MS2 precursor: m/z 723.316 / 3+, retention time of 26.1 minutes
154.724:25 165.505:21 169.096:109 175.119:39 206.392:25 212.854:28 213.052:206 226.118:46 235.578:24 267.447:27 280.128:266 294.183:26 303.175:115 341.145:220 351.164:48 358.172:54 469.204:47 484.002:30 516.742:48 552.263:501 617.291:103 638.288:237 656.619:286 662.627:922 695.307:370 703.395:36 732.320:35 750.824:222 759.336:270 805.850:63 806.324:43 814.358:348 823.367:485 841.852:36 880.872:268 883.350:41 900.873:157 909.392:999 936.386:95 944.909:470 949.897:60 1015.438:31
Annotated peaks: 175.119 -> y1 +R, 303.175 -> y2 +Q, 617.291 -> y5 +GQE, 732.320 -> y6 +D, 516.742 -> y9²⁺ +GSR, 552.263 -> y10²⁺ +A, 638.288 -> y12²⁺ +GD, 695.307 -> y13²⁺ +N, 759.336 -> y14²⁺ +Q, 823.367 -> y15²⁺ +Q, 880.872 -> y16²⁺ +D, 909.392 -> y17²⁺ +G, 944.909 -> y18²⁺ +A, 662.627 -> y19³⁺ +P, 280.128 -> b3 +[-17.0265]-QAP, 351.164 -> b4 +A, 1015.438 -> y9-NH3, 750.824 -> y14-NH3²⁺, 814.358 -> y15-H2O²⁺, 900.873 -> y17-NH3²⁺, 936.386 -> y18-NH3²⁺, 169.096 -> internal AP, 226.118 -> internal PAG, 341.145 -> internal PAGD, 469.204 -> internal PAGDQ
Proposed sequence: [-17.0265]-QAPAGDQQNGDAGSRDGQEQR
Conf.: 99%
Theoretical neutral mass: 2166.9275 Da
Backbone bonds with an ion: 14 of 20
Protein: Uncharacterized protein (CHLRE_16g685050v5, A8IS98)
Neutral mass: 2166.926 Da

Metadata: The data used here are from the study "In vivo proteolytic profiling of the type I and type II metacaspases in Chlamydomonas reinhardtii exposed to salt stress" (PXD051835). This one is from Chlamydomonas reinhardtii. The proteins had been digested by trypsin. Note that the instrument was Q Exactive HF.